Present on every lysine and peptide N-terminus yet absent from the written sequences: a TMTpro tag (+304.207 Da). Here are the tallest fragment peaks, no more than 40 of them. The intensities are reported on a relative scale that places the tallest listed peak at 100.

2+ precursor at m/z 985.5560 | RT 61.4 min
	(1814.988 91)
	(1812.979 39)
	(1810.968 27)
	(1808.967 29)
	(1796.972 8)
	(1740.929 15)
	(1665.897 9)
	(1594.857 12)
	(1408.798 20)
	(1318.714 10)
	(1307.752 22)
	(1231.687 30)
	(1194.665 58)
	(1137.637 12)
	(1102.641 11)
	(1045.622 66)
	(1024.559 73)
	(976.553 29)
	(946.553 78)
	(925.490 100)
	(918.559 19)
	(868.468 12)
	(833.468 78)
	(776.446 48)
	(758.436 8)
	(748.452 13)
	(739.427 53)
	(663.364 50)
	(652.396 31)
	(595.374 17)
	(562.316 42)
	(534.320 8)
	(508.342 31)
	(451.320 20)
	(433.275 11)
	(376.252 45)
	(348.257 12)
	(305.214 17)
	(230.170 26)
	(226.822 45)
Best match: AGETLGIVGESGSGK
Estimated confidence: 65%
Other contenders: AGETLGLVGESGSGK (prob. 35%)
I/L variants: identical fragment masses.
Matched peaks (best match):
| m/z | ion |
|---|---|
| 305.21 | whole tag |
| 348.26 | a1 |
| 376.25 | b1 |
| 433.28 | b2 |
| 451.32 | y1 |
| 508.34 | y2 |
| 534.32 | a3 |
| 562.32 | b3 |
| 595.37 | y3 |
| 652.40 | y4 |
| 663.36 | b4 |
| 739.43 | y5 |
| 748.45 | a5 |
| 758.44 | b5-H2O |
| 776.45 | b5 |
| 833.47 | b6 |
| 868.47 | y6 |
| 918.56 | a7 |
| 925.49 | y7 |
| 946.55 | b7 |
| 976.55 | parent-H2O++ |
| 1024.56 | y8 |
| 1045.62 | b8 |
| 1102.64 | b9 |
| 1137.64 | y9 |
| 1194.67 | y10 |
| 1231.69 | b10 |
| 1307.75 | y11 |
| 1318.71 | b11 |
| 1408.80 | y12 |
| 1594.86 | y14 |

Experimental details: Enzyme: trypsin. These spectra were measured on Orbitrap Fusion Lumos.